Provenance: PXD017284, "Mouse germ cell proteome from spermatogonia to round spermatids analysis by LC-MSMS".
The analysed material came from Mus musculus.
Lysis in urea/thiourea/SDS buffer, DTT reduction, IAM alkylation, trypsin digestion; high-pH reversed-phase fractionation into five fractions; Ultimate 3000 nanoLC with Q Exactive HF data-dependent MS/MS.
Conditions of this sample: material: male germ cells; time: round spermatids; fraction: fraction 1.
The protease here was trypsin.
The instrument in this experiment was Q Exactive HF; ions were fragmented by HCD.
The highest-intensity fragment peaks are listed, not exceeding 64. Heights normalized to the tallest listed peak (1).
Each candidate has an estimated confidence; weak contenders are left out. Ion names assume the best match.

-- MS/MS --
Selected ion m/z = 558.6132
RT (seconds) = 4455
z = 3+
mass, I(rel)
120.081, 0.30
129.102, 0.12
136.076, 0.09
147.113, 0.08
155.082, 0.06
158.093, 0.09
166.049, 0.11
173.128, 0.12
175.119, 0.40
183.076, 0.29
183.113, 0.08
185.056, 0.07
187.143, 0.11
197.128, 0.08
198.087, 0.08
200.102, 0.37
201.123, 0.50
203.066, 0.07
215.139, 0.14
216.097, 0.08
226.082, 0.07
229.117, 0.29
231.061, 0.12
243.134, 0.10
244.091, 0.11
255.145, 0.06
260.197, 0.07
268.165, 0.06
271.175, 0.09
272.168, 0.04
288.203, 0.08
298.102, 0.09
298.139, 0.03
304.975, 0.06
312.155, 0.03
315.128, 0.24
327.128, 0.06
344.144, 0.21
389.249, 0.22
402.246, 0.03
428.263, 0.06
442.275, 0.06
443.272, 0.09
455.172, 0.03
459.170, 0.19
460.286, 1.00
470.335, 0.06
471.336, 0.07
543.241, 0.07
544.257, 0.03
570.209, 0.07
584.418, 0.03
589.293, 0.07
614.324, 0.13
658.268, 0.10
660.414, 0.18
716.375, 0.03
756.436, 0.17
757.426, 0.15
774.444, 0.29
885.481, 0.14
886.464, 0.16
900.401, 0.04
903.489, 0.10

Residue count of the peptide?
Length: 15 residues.

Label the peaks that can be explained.
175.12 is y1+ +R | 288.20 is y2+ +L | 389.25 is y3+ +T | 460.29 is y4+ +A | 774.44 is y7+ +NTV | 903.49 is y8+ +E | 200.10 is b2+ +AQ | 315.13 is b3+ +D | 543.24 is b5+ +LD | 658.27 is b6+ +D | 900.40 is b8+ +LE | 158.09 is y1-NH3+ | 271.18 is y2-NH3+ | 442.28 is y4-H2O+ | 756.44 is y7-H2O+ | 757.43 is y7-NH3+ | 885.48 is y8-H2O+ | 886.46 is y8-NH3+ | 183.08 is b2-NH3+ | 298.10 is b3-NH3+ | 173.13 is internal TV-CO | 183.11 is internal TV-H2O | 187.14 is internal TL-CO | 197.13 is internal TL-H2O | 198.09 is internal NT-H2O | 201.12 is internal TV | 203.07 is internal DD-CO | 215.14 is internal TL | 216.10 is internal NT | 229.12 is internal DL | 231.06 is internal DD | 243.13 is internal LE | 244.09 is internal QD | 344.14 is internal DLD | 459.17 is internal DLDD

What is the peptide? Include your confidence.
AQDLDDLENTVATLR
Estimated confidence: near certain
Alternatives: -

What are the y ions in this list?
y1, y2, y3, y4, y7 and y8.

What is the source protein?
Leucine zipper transcription factor-like protein 1 (Lztfl1, Q9JHQ5), residues 205 to 219.

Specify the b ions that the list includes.
b2, b3, b5, b6 and b8.

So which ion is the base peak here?
The signal at m/z 460.286 corresponds to y4+, namely the last 4 residues (ATLR), charge 1+.